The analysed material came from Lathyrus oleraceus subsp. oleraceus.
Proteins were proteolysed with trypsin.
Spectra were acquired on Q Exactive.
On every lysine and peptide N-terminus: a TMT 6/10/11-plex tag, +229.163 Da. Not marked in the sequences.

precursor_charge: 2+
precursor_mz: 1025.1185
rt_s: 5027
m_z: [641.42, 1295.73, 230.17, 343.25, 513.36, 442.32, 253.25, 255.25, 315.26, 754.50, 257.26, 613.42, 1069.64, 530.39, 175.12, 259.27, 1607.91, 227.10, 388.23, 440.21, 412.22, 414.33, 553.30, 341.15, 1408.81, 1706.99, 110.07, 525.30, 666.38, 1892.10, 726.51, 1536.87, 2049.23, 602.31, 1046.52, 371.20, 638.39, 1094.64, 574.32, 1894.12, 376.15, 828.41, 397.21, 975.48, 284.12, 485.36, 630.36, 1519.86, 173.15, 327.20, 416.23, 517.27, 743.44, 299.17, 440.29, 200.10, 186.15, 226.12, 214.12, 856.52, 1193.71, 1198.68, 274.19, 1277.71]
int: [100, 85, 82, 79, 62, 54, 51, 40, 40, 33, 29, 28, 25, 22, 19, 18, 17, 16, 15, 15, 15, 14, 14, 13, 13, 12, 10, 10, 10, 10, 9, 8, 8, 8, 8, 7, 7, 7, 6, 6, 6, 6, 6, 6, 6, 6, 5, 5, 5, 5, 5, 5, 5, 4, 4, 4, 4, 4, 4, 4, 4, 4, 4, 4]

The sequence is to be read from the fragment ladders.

The neutral mass calculated from the precursor m/z 1025.1185 and charge 2+ is 2048.222 Da.

y ions read from the C-terminal end; the starting point is water plus a proton (19.018):
y1 175.12: +156.10 = R
y2 274.19: +99.07 = V
y3 388.23: +114.04 = N
y4 517.27: +129.04 = E
y5 630.36: +113.09 = L/I
y6 743.44: +113.08 = L/I
y7 856.52: +113.08 = L/I
y? 1069.64: +213.12 = a gap consistent with G + R, or N + V
y? 1198.68: +129.04 = E
y? 1295.73: +97.05 = P
y? 1408.81: +113.08 = L/I
y? 1536.87: +128.06 = Q
y? 1607.91: +71.04 = A
y? 1706.99: +99.08 = V
Difference between MH+ and the last y ion: 342.24 = L/I with the terminal +229.16

Start at 1.007 (a proton) and follow the b series from the N-terminus:
b1 343.25: +342.24 = L/I with the terminal +229.16
b2 442.32: +99.07 = V
b3 513.36: +71.04 = A
b4 641.42: +128.06 = Q
b5 754.50: +113.08 = L/I
b? 1094.64: +340.14 = a gap of unknown composition
b? 1193.71: +99.07 = V

Across the two ladders, b 1094.64 to the complement of y 1069.64: 114.04 = maybe N, or G + G

Reading, N- to C-terminus: LVAQLPE<gap 114.04>VLLLENVR (unresolved stretches are given as masses). L stands for leucine or isoleucine, which have the same mass.

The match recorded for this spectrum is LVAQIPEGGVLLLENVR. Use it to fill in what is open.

GG weighs 114.043, for the gap of 114.04.
The peptide's calculated mass is 2048.220 Da.

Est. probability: 99%
Fragment matches: 175.12 is y1, 200.10 is internal AQ, 214.12 is internal NV, 227.10 is internal PE, 230.17 is whole tag, 274.19 is y2, 284.12 is internal PEG, 299.17 is internal VAQ, 315.26 is a1, 327.20 is internal GGVL, 341.15 is internal PEGG, 343.25 is b1, 371.20 is y3-17, 388.23 is y3, 397.21 is internal IPEG, 414.33 is a2, 440.21 is internal PEGGV, 442.32 is b2, 485.36 is a3, 513.36 is b3, 517.27 is y4, 553.30 is internal PEGGVL, 613.42 is a4, 630.36 is y5, 641.42 is b4, 726.51 is a5, 743.44 is y6, 754.50 is b5, 856.52 is y7, 1069.64 is y10, 1094.64 is b9, 1193.71 is b10, 1198.68 is y11, 1277.71 is y12-18, 1295.73 is y12, 1408.81 is y13, 1519.86 is y14-17, 1536.87 is y14, 1607.91 is y15, 1706.99 is y16, 2049.23 is p
Probably mixed in: EGWPEFAPYDAIHVGAAAPEIPQPLIDQLKPGGR/4 at m/z 1025.30, with 416.23 is b2, 602.31 is b3, 828.41 is b5, 975.48 is b6, 1046.52 is b7